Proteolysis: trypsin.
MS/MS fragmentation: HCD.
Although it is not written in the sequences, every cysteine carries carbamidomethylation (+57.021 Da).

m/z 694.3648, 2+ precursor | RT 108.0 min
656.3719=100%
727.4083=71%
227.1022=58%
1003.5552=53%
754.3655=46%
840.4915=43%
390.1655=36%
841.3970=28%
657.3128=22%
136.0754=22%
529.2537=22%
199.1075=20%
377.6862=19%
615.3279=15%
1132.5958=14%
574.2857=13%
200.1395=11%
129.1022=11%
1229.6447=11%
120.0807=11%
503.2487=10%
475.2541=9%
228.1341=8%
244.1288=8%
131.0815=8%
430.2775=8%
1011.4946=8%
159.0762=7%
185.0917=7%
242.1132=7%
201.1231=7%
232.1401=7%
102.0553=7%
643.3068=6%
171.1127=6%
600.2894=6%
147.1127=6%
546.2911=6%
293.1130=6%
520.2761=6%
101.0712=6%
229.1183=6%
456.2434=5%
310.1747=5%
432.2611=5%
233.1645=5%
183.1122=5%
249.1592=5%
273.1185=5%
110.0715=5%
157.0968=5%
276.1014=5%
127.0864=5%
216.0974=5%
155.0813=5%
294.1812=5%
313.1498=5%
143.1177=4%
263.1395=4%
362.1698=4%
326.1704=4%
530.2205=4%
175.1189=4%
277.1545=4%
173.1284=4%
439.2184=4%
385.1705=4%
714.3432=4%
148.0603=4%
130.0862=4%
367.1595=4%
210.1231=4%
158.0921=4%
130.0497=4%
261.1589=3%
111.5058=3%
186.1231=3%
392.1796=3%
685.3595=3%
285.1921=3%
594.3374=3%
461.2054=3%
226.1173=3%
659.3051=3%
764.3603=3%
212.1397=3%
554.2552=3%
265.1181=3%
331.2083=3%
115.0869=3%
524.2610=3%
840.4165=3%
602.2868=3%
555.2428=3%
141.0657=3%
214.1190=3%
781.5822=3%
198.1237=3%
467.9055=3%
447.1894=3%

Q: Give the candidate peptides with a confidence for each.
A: {"GTPEYLAPEVVGR": "very strong, 99%"}

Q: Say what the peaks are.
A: y6 (656.3719), y7 (727.4083), internal PE (227.1022), y9 (1003.5552), y8 (840.4915), internal PEY (390.1655), immonium Y (136.0754), internal TP (199.1075), y11++ (615.3279), y10 (1132.5958), internal PEYLA (574.2857), internal VG-CO (129.1022), y11 (1229.6447), internal PEYL (503.2487), a3 (228.1341), a2 (131.0815), y4 (430.2775), b2 (159.0762), internal EV-CO (201.1231), y2 (232.1401), immonium E (102.0553), b6-H2O (643.3068), internal TP-CO (171.1127), internal EY (293.1130), internal EV (229.1183), internal YL-CO (249.1592), internal VG (157.0968), internal PEV (326.1704), b5-H2O (530.2205), y1 (175.1189), internal YL (277.1545), b4 (385.1705), b7-H2O (714.3432), b4-H2O (367.1595), y1-NH3 (158.0921), prec-H2O++ (685.3595), internal EY-CO (265.1181), y3 (331.2083), b2-H2O (141.0657)

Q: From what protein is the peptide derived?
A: CaM kinase-like vesicle-associated protein (CAMKV, Q8NCB2), residues 182 to 194.